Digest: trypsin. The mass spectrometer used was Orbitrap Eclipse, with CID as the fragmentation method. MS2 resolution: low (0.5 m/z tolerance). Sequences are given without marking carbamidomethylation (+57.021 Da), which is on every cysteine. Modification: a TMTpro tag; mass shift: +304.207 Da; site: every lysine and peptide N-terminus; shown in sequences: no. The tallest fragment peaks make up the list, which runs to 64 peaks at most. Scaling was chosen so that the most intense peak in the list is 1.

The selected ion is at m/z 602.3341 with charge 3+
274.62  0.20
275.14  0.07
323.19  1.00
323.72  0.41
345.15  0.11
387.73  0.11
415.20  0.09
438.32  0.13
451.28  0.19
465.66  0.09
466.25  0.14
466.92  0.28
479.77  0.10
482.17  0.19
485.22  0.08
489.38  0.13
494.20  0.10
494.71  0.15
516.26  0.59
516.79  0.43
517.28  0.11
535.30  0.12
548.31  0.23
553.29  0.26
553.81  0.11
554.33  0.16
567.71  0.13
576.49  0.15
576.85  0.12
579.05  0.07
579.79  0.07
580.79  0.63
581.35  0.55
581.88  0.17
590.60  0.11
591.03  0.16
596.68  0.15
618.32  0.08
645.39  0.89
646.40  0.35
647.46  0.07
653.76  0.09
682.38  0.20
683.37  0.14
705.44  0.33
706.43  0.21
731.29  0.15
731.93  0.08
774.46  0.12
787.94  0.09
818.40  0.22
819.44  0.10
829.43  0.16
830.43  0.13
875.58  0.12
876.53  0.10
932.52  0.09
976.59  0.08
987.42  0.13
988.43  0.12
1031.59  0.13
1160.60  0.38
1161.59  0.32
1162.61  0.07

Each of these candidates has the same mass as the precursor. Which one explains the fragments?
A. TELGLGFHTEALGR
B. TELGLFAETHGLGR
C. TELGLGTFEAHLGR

Choice C, TELGLGTFEAHLGR.

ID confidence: almost certain
Annotation:
y3 345.15
y4 482.17
y5 553.29
y6 682.38
y7 829.43
y7(2+) 415.20
y8(2+) 465.66
y9 987.42
y9(2+) 494.71
y11(2+) 579.79
b2 535.30
b4 705.44
b5 818.40
b6 875.58
b7 976.59
y9-H2O(2+) 485.22
b7-H2O(2+) 479.77
b5+i 819.44